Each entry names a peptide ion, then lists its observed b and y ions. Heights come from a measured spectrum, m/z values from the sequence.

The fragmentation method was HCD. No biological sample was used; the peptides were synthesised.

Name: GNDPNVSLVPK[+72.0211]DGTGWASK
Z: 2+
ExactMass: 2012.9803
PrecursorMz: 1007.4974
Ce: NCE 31
data:
  - peak_mz: 1118.548
    intensity: 100
    label: "y10"
  - peak_mz: 597.263
    intensity: 22
    label: "b6"
  - peak_mz: 1417.732
    intensity: 19
    label: "y13"
  - peak_mz: 896.447
    intensity: 14
    label: "b9"
  - peak_mz: 706.352
    intensity: 12
    label: "y7"
  - peak_mz: 684.295
    intensity: 12
    label: "b7"
  - peak_mz: 1217.616
    intensity: 10
    label: "y11"
  - peak_mz: 864.452
    intensity: 9
    label: "y16++"
  - peak_mz: 305.182
    intensity: 7
    label: "y3"
  - peak_mz: 797.379
    intensity: 7
    label: "b8"
  - peak_mz: 1330.700
    intensity: 7
    label: "y12"
  - peak_mz: 821.379
    intensity: 5
    label: "y8"
  - peak_mz: 234.145
    intensity: 5
    label: "y2"
  - peak_mz: 548.283
    intensity: 4
    label: "y5"
  - peak_mz: 491.261
    intensity: 3
    label: "y4"
  - peak_mz: 147.113
    intensity: 3
    label: "y1"
  - peak_mz: 498.194
    intensity: 3
    label: "b5"
  - peak_mz: 1727.896
    intensity: 3
    label: "y16"
  - peak_mz: 993.500
    intensity: 2
    label: "b10"
  - peak_mz: 287.099
    intensity: 2
    label: "b3"
  - peak_mz: 559.777
    intensity: 1
    label: "y10++"
  - peak_mz: 172.072
    intensity: 1
    label: "b2"
  - peak_mz: 384.151
    intensity: 1
    label: "b4"
  - peak_mz: 1021.495
    intensity: 1
    label: "y9"
  - peak_mz: 649.330
    intensity: 1
    label: "y6"
  - peak_mz: 597.312
    intensity: 1
    label: "b11++"
  - peak_mz: 1193.616
    intensity: 1
    label: "b11"
  - peak_mz: 1516.801
    intensity: 1
    label: "y14"

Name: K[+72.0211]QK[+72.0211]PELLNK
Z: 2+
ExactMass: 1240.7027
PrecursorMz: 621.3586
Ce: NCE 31
data:
  - peak_mz: 713.419
    intensity: 100
    label: "y6"
  - peak_mz: 329.182
    intensity: 76
    label: "b2"
  - peak_mz: 529.298
    intensity: 67
    label: "b3"
  - peak_mz: 913.535
    intensity: 58
    label: "y7"
  - peak_mz: 261.156
    intensity: 52
    label: "y2"
  - peak_mz: 147.113
    intensity: 38
    label: "y1"
  - peak_mz: 374.240
    intensity: 22
    label: "y3"
  - peak_mz: 487.324
    intensity: 11
    label: "y4"
  - peak_mz: 868.477
    intensity: 11
    label: "b6"
  - peak_mz: 755.393
    intensity: 9
    label: "b5"
  - peak_mz: 981.562
    intensity: 7
    label: "b7"
  - peak_mz: 1041.594
    intensity: 7
    label: "y8"
  - peak_mz: 357.213
    intensity: 7
    label: "y6++"
  - peak_mz: 457.271
    intensity: 6
    label: "y7++"
  - peak_mz: 616.366
    intensity: 6
    label: "y5"
  - peak_mz: 521.301
    intensity: 4
    label: "y8++"
  - peak_mz: 378.200
    intensity: 3
    label: "b5++"
  - peak_mz: 313.679
    intensity: 2
    label: "b4++"
  - peak_mz: 244.166
    intensity: 2
    label: "y4++"
  - peak_mz: 434.742
    intensity: 2
    label: "b6++"
  - peak_mz: 1095.604
    intensity: 1
    label: "b8"
  - peak_mz: 626.351
    intensity: 1
    label: "b4"

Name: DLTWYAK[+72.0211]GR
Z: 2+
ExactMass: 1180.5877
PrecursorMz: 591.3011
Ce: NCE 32
data:
  - peak_mz: 666.357
    intensity: 100
    label: "y5"
  - peak_mz: 503.294
    intensity: 41
    label: "y4"
  - peak_mz: 229.118
    intensity: 40
    label: "b2"
  - peak_mz: 852.436
    intensity: 36
    label: "y6"
  - peak_mz: 953.484
    intensity: 25
    label: "y7"
  - peak_mz: 175.119
    intensity: 20
    label: "y1"
  - peak_mz: 330.166
    intensity: 18
    label: "b3"
  - peak_mz: 432.257
    intensity: 16
    label: "y3"
  - peak_mz: 232.140
    intensity: 11
    label: "y2"
  - peak_mz: 333.682
    intensity: 4
    label: "y5++"
  - peak_mz: 533.788
    intensity: 1
    label: "y8++"
  - peak_mz: 252.150
    intensity: 1
    label: "y4++"
  - peak_mz: 516.245
    intensity: 1
    label: "b4"
  - peak_mz: 504.245
    intensity: 1
    label: "b8++"
  - peak_mz: 679.309
    intensity: 1
    label: "b5"
  - peak_mz: 1007.483
    intensity: 1
    label: "b8"

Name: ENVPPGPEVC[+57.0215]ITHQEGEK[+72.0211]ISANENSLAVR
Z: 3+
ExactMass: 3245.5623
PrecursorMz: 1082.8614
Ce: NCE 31
data:
  - peak_mz: 244.093
    intensity: 100
    label: "b2"
  - peak_mz: 1060.538
    intensity: 75
    label: "y10"
  - peak_mz: 343.161
    intensity: 44
    label: "b3"
  - peak_mz: 973.506
    intensity: 33
    label: "y9"
  - peak_mz: 1173.622
    intensity: 30
    label: "y11"
  - peak_mz: 902.469
    intensity: 25
    label: "y8"
  - peak_mz: 175.119
    intensity: 25
    label: "y1"
  - peak_mz: 659.383
    intensity: 15
    label: "y6"
  - peak_mz: 1373.738
    intensity: 12
    label: "y12"
  - peak_mz: 1559.802
    intensity: 12
    label: "y14"
  - peak_mz: 1502.781
    intensity: 10
    label: "y13"
  - peak_mz: 1355.659
    intensity: 10
    label: "y24++"
  - peak_mz: 977.485
    intensity: 9
    label: "y17++"
  - peak_mz: 345.224
    intensity: 8
    label: "y3"
  - peak_mz: 908.955
    intensity: 8
    label: "y16++"
  - peak_mz: 779.870
    intensity: 7
    label: "b14++"
  - peak_mz: 1688.845
    intensity: 5
    label: "y15"
  - peak_mz: 274.187
    intensity: 5
    label: "y2"
  - peak_mz: 537.267
    intensity: 5
    label: "b5"
  - peak_mz: 788.426
    intensity: 5
    label: "y7"
  - peak_mz: 1816.904
    intensity: 5
    label: "y16"
  - peak_mz: 545.341
    intensity: 4
    label: "y5"
  - peak_mz: 440.214
    intensity: 4
    label: "b4"
  - peak_mz: 587.315
    intensity: 4
    label: "y11++"
  - peak_mz: 1404.185
    intensity: 3
    label: "y25++"
  - peak_mz: 1094.023
    intensity: 3
    label: "b19++"
  - peak_mz: 458.309
    intensity: 3
    label: "y4"
  - peak_mz: 530.773
    intensity: 2
    label: "y10++"
  - peak_mz: 1395.138
    intensity: 2
    label: "b25++"
  - peak_mz: 1953.962
    intensity: 1
    label: "y17"
  - peak_mz: 919.452
    intensity: 1
    label: "b9"
  - peak_mz: 1173.057
    intensity: 1
    label: "b21++"
  - peak_mz: 1079.483
    intensity: 1
    label: "b10"

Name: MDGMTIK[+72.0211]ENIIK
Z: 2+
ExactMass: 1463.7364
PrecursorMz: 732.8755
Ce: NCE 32
data:
  - peak_mz: 1205.554
    intensity: 100
    label: "b10"
  - peak_mz: 304.096
    intensity: 84
    label: "b3"
  - peak_mz: 816.483
    intensity: 63
    label: "y6"
  - peak_mz: 147.113
    intensity: 54
    label: "y1"
  - peak_mz: 1030.614
    intensity: 44
    label: "y8"
  - peak_mz: 929.567
    intensity: 40
    label: "y7"
  - peak_mz: 247.075
    intensity: 38
    label: "b2"
  - peak_mz: 616.366
    intensity: 28
    label: "y5"
  - peak_mz: 260.197
    intensity: 24
    label: "y2"
  - peak_mz: 1161.655
    intensity: 16
    label: "y9"
  - peak_mz: 487.324
    intensity: 11
    label: "y4"
  - peak_mz: 1218.676
    intensity: 9
    label: "y10"
  - peak_mz: 515.811
    intensity: 5
    label: "y8++"
  - peak_mz: 373.281
    intensity: 4
    label: "y3"
  - peak_mz: 465.287
    intensity: 4
    label: "y7++"
  - peak_mz: 435.137
    intensity: 4
    label: "b4"
  - peak_mz: 649.268
    intensity: 4
    label: "b6"
  - peak_mz: 536.184
    intensity: 3
    label: "b5"
  - peak_mz: 667.355
    intensity: 3
    label: "y11++"
  - peak_mz: 1318.638
    intensity: 2
    label: "b11"
  - peak_mz: 1333.703
    intensity: 2
    label: "y11"
  - peak_mz: 581.331
    intensity: 1
    label: "y9++"

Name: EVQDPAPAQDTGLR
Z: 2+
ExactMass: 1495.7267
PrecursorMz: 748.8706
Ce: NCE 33
data:
  - peak_mz: 175.119
    intensity: 100
    label: "y1"
  - peak_mz: 357.177
    intensity: 54
    label: "b3"
  - peak_mz: 561.299
    intensity: 45
    label: "y5"
  - peak_mz: 446.272
    intensity: 35
    label: "y4"
  - peak_mz: 689.358
    intensity: 30
    label: "y6"
  - peak_mz: 229.118
    intensity: 23
    label: "b2"
  - peak_mz: 345.224
    intensity: 13
    label: "y3"
  - peak_mz: 936.442
    intensity: 11
    label: "b9"

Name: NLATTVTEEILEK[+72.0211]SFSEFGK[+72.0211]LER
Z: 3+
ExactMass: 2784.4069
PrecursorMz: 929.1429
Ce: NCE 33
data:
  - peak_mz: 1037.526
    intensity: 100
    label: "y8"
  - peak_mz: 175.119
    intensity: 72
    label: "y1"
  - peak_mz: 1271.627
    intensity: 68
    label: "y10"
  - peak_mz: 821.452
    intensity: 63
    label: "y6"
  - peak_mz: 674.383
    intensity: 61
    label: "y5"
  - peak_mz: 1184.595
    intensity: 55
    label: "y9"
  - peak_mz: 228.134
    intensity: 49
    label: "b2"
  - peak_mz: 1514.795
    intensity: 34
    label: "b13"
  - peak_mz: 950.494
    intensity: 33
    label: "y7"
  - peak_mz: 299.171
    intensity: 30
    label: "b3"
  - peak_mz: 417.246
    intensity: 30
    label: "y3"
  - peak_mz: 1471.743
    intensity: 26
    label: "y11"
  - peak_mz: 304.162
    intensity: 22
    label: "y2"
  - peak_mz: 1600.785
    intensity: 21
    label: "y12"
  - peak_mz: 400.219
    intensity: 16
    label: "b4"
  - peak_mz: 959.468
    intensity: 16
    label: "b9"
  - peak_mz: 757.901
    intensity: 14
    label: "b13++"
  - peak_mz: 600.335
    intensity: 13
    label: "b6"
  - peak_mz: 617.362
    intensity: 13
    label: "y4"
  - peak_mz: 1713.869
    intensity: 9
    label: "y13"
  - peak_mz: 1072.552
    intensity: 9
    label: "b10"
  - peak_mz: 411.229
    intensity: 8
    label: "y6++"
  - peak_mz: 1093.547
    intensity: 7
    label: "y17++"
  - peak_mz: 1314.679
    intensity: 7
    label: "b12"
  - peak_mz: 978.502
    intensity: 6
    label: "y15++"

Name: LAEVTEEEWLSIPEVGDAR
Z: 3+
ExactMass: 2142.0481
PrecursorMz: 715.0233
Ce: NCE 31
data:
  - peak_mz: 743.368
    intensity: 100
    label: "y7"
  - peak_mz: 246.156
    intensity: 34
    label: "y2"
  - peak_mz: 372.188
    intensity: 30
    label: "y7++"
  - peak_mz: 943.484
    intensity: 14
    label: "y9"
  - peak_mz: 185.128
    intensity: 12
    label: "b2"
  - peak_mz: 175.119
    intensity: 11
    label: "y1"
  - peak_mz: 517.273
    intensity: 10
    label: "y5"
  - peak_mz: 856.452
    intensity: 7
    label: "y8"
  - peak_mz: 1087.494
    intensity: 7
    label: "b9"
  - peak_mz: 314.171
    intensity: 6
    label: "b3"
  - peak_mz: 418.204
    intensity: 6
    label: "y4"
  - peak_mz: 901.415
    intensity: 5
    label: "b8"
  - peak_mz: 413.239
    intensity: 4
    label: "b4"
  - peak_mz: 646.315
    intensity: 4
    label: "y6"
  - peak_mz: 643.330
    intensity: 3
    label: "b6"
  - peak_mz: 1056.568
    intensity: 2
    label: "y10"
  - peak_mz: 514.287
    intensity: 2
    label: "b5"
  - peak_mz: 772.372
    intensity: 2
    label: "b7"
  - peak_mz: 1200.578
    intensity: 2
    label: "b10"
  - peak_mz: 472.246
    intensity: 1
    label: "y9++"
  - peak_mz: 1242.648
    intensity: 1
    label: "y11"
  - peak_mz: 181.095
    intensity: 1
    label: "y3++"
  - peak_mz: 1371.690
    intensity: 1
    label: "y12"
  - peak_mz: 428.730
    intensity: 1
    label: "y8++"
  - peak_mz: 361.183
    intensity: 1
    label: "y3"
  - peak_mz: 686.349
    intensity: 1
    label: "y12++"
  - peak_mz: 915.449
    intensity: 1
    label: "y16++"
  - peak_mz: 1015.489
    intensity: 1
    label: "y18++"
  - peak_mz: 815.391
    intensity: 1
    label: "y14++"

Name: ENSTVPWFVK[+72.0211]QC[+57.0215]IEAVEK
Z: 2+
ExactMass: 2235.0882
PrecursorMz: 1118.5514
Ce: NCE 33
data:
  - peak_mz: 244.093
    intensity: 100
    label: "b2"
  - peak_mz: 1176.593
    intensity: 79
    label: "y9"
  - peak_mz: 147.113
    intensity: 48
    label: "y1"
  - peak_mz: 1861.879
    intensity: 35
    label: "b15"
  - peak_mz: 446.261
    intensity: 33
    label: "y4"
  - peak_mz: 1260.626
    intensity: 31
    label: "b10"
  - peak_mz: 575.304
    intensity: 31
    label: "y5"
  - peak_mz: 276.155
    intensity: 27
    label: "y2"
  - peak_mz: 331.125
    intensity: 26
    label: "b3"
  - peak_mz: 688.388
    intensity: 19
    label: "y6"
  - peak_mz: 375.224
    intensity: 13
    label: "y3"

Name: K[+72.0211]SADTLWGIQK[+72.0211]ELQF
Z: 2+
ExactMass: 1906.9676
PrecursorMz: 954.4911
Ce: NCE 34
data:
  - peak_mz: 294.145
    intensity: 100
    label: "y2"
  - peak_mz: 474.219
    intensity: 94
    label: "b4"
  - peak_mz: 288.155
    intensity: 76
    label: "b2"
  - peak_mz: 931.452
    intensity: 74
    label: "b8"
  - peak_mz: 166.086
    intensity: 69
    label: "y1"
  - peak_mz: 359.193
    intensity: 65
    label: "b3"
  - peak_mz: 688.351
    intensity: 57
    label: "b6"
  - peak_mz: 874.430
    intensity: 56
    label: "b7"
  - peak_mz: 1044.536
    intensity: 49
    label: "b9"
  - peak_mz: 1172.595
    intensity: 39
    label: "b10"
  - peak_mz: 575.267
    intensity: 37
    label: "b5"
  - peak_mz: 407.229
    intensity: 29
    label: "y3"
  - peak_mz: 686.859
    intensity: 21
    label: "b11++"
  - peak_mz: 536.271
    intensity: 13
    label: "y4"
  - peak_mz: 736.388
    intensity: 13
    label: "y5"
  - peak_mz: 864.446
    intensity: 12
    label: "y6"
  - peak_mz: 1372.711
    intensity: 10
    label: "b11"
  - peak_mz: 667.361
    intensity: 9
    label: "y10++"
  - peak_mz: 1501.753
    intensity: 6
    label: "b12"
  - peak_mz: 1220.631
    intensity: 6
    label: "y9"
  - peak_mz: 466.230
    intensity: 5
    label: "b8++"

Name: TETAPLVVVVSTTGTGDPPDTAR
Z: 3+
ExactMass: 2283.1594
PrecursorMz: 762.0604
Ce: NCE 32
data:
  - peak_mz: 656.336
    intensity: 100
    label: "y6"
  - peak_mz: 231.098
    intensity: 29
    label: "b2"
  - peak_mz: 175.119
    intensity: 21
    label: "y1"
  - peak_mz: 828.385
    intensity: 18
    label: "y8"
  - peak_mz: 328.672
    intensity: 18
    label: "y6++"
  - peak_mz: 771.363
    intensity: 11
    label: "y7"
  - peak_mz: 403.182
    intensity: 10
    label: "b4"
  - peak_mz: 712.388
    intensity: 9
    label: "b7"
  - peak_mz: 986.454
    intensity: 9
    label: "y10"
  - peak_mz: 332.145
    intensity: 9
    label: "b3"
  - peak_mz: 559.283
    intensity: 8
    label: "y5"
  - peak_mz: 246.156
    intensity: 8
    label: "y2"
  - peak_mz: 347.204
    intensity: 6
    label: "y3"
  - peak_mz: 280.145
    intensity: 5
    label: "y5++"
  - peak_mz: 687.828
    intensity: 5
    label: "y14++"
  - peak_mz: 1275.581
    intensity: 4
    label: "y13"
  - peak_mz: 594.778
    intensity: 4
    label: "y12++"
  - peak_mz: 910.524
    intensity: 4
    label: "b9"
  - peak_mz: 462.231
    intensity: 4
    label: "y4"
  - peak_mz: 1374.650
    intensity: 3
    label: "y14"
  - peak_mz: 544.254
    intensity: 3
    label: "y11++"
  - peak_mz: 737.363
    intensity: 3
    label: "y15++"
  - peak_mz: 465.220
    intensity: 2
    label: "y9++"
  - peak_mz: 1009.593
    intensity: 2
    label: "b10"
  - peak_mz: 1087.501
    intensity: 2
    label: "y11"
  - peak_mz: 500.235
    intensity: 2
    label: "b5"
  - peak_mz: 836.431
    intensity: 2
    label: "y17++"
  - peak_mz: 1188.549
    intensity: 1
    label: "y12"
  - peak_mz: 613.319
    intensity: 1
    label: "b6"
  - peak_mz: 1197.672
    intensity: 1
    label: "b12"
  - peak_mz: 929.432
    intensity: 1
    label: "y9"
  - peak_mz: 1572.786
    intensity: 1
    label: "y16"
  - peak_mz: 1473.718
    intensity: 1
    label: "y15"
  - peak_mz: 1096.625
    intensity: 1
    label: "b11"

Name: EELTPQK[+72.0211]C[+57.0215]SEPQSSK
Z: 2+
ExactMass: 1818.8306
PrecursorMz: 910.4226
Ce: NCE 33
data:
  - peak_mz: 546.288
    intensity: 100
    label: "y5"
  - peak_mz: 259.092
    intensity: 63
    label: "b2"
  - peak_mz: 372.177
    intensity: 24
    label: "b3"
  - peak_mz: 762.363
    intensity: 24
    label: "y7"
  - peak_mz: 321.177
    intensity: 20
    label: "y3"
  - peak_mz: 234.145
    intensity: 20
    label: "y2"
  - peak_mz: 675.331
    intensity: 18
    label: "y6"
  - peak_mz: 147.113
    intensity: 16
    label: "y1"
  - peak_mz: 473.224
    intensity: 7
    label: "b4"